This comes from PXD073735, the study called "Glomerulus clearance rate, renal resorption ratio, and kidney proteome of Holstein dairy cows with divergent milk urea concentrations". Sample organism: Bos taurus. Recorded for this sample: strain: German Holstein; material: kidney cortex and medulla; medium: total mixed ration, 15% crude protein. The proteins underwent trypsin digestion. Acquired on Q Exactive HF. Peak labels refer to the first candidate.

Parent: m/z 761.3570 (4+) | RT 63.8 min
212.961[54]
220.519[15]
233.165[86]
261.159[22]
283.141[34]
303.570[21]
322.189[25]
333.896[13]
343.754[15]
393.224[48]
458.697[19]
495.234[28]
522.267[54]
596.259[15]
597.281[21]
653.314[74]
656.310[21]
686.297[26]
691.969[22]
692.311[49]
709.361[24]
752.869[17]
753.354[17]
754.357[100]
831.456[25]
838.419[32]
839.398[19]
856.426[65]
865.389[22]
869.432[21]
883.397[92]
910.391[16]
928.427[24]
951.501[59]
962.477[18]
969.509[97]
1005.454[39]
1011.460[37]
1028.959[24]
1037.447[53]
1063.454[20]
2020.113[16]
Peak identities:
* 322.189 = y2 +FR
* 393.224 = y3 +A
* 522.267 = y4 +E
* 653.314 = y5 +M
* 754.357 = y6 +T
* 883.397 = y7 +E
* 1011.460 = y8 +Q
* 1037.447 = y17++
* 691.969 = y17+++
* 261.159 = b2 +FL
* 656.310 = b6
* 856.426 = b8 +VT
* 969.509 = b9 +I
* 869.432 = b16++
* 865.389 = y7-H2O
* 1005.454 = y17-CH4SO++
* 1028.959 = y17-NH3++
* 838.419 = b8-H2O
* 839.398 = b8-NH3
* 951.501 = b9-H2O
* 233.165 = a2
* 283.141 = int(PGQ)
Peptide matches:
- FLSNGHVTIPGQQDKDM[+15.9949]FQETMEAFR: 90%
PTMs: oxidation on M17 | Molecular formula: C132H200N36O43S2 | Theoretical neutral mass: 3041.4011 Da | Share of listed intensity explained: 70% | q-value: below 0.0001 | Protein's organism: Bos taurus | Neutral mass: 3041.399 Da | Stretches of unproven order: F1-L2, S3-H6, V7-T8, P10-D16, M17-F18, F25-R26